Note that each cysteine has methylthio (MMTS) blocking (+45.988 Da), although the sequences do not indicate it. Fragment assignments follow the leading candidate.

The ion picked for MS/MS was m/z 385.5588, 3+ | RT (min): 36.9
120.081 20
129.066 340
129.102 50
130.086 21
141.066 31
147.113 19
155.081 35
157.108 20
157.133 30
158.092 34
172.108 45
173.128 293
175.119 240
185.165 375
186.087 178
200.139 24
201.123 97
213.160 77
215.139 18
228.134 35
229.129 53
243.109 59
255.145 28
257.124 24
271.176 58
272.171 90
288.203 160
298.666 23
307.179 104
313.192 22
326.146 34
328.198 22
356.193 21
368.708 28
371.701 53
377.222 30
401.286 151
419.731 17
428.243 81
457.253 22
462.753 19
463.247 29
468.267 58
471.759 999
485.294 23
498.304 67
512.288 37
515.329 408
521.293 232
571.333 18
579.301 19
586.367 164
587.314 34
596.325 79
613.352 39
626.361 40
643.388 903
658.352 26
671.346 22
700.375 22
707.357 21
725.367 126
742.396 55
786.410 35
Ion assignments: 471.759 [y8^2+], 185.165 [a2], 173.128 [int. SL-CO], 175.119 [y1], 521.293 [y9^2+], 186.087 [int. QG], 725.367 [y6-NH3], 307.179 [y5^2+], 201.123 [int. SL], 272.171 [y2], 428.243 [y7^2+], 596.325 [y5-NH3], 213.160 [b2], 468.267 [y4-NH3], 742.396 [y6], 371.701 [y6^2+], 613.352 [y5], 512.288 [y9-H2O^2+], 158.092 [y1-NH3], 463.247 [y8-NH3^2+], 255.145 [y2-NH3], 485.294 [y4], 298.666 [y5-NH3^2+], 157.108 [y1-H2O], 462.753 [y8-H2O^2+], 419.731 [y7-NH3^2+]
Sequence: LVSLEQGRPR
Certainty: confident, 99%
Chemical formula: C49H87N17O15
Calculated monoisotopic mass: 1153.6568 Da
Bonds covered: 8 of 9
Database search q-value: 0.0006

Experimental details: Species: Marchantia polymorpha. Proteins were cut into peptides with trypsin. Run on Orbitrap Exploris 480, fragmented with HCD.